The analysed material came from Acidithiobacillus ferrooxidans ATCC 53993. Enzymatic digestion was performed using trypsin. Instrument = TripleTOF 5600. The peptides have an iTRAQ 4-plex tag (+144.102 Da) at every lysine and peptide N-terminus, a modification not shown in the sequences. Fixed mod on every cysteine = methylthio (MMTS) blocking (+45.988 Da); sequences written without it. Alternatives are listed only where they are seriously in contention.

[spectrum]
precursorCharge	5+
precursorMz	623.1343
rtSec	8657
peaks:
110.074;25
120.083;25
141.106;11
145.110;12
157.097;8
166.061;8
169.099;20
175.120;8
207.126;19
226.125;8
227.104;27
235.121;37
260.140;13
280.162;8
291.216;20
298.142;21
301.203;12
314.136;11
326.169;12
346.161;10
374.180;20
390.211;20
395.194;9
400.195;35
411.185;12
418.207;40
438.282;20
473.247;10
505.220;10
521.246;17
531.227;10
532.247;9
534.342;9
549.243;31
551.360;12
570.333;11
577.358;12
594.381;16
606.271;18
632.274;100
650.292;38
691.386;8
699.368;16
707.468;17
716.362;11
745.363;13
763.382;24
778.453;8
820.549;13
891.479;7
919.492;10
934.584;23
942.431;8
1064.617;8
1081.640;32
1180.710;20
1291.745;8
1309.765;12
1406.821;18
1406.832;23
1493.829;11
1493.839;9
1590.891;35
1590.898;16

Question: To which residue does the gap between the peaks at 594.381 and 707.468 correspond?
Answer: The peaks are 113.087 apart, matching leucine or isoleucine (L/I) with residue mass 113.084.

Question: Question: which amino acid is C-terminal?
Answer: Arginine (R).

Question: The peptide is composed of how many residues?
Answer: It has 26 residues.

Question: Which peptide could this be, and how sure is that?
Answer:
#1 DGTMTLVGAPAEPHPSPEVFNLIFKR 99%

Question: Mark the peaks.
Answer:
632.274 → b5-H2O
418.207 → b3
650.292 → b5
400.195 → b3-H2O
549.243 → b4
227.104 → internal EP
110.074 → Imm-H
120.083 → Imm-F
763.382 → b6
934.584 → y6
1406.832 → y10
390.211 → a3
1180.710 → y8
707.468 → y4
521.246 → a4
594.381 → y3
1590.898 → y12
745.363 → b6-H2O
820.549 → y5
260.140 → b1
145.110 → tag ion
326.169 → internal PEV
1309.765 → y9
411.185 → internal PSPE
577.358 → y3-NH3
531.227 → b4-H2O
1493.839 → y11
532.247 → internal PAEPH
395.194 → internal PAEP
175.120 → y1
157.097 → internal VG
1064.617 → y7-NH3
1291.745 → y9-H2O

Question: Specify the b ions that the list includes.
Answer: b1, b3, b4, b5 and b6.

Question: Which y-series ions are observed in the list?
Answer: y1, y3, y4, y5, y6, y8, y9, y10, y11 and y12.

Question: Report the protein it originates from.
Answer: NAD(P)-dependent alcohol dehydrogenase (DN052_02750, A0A2W1K7R5), residues 262 to 287; the same sequence is also encoded elsewhere (other genes: 1).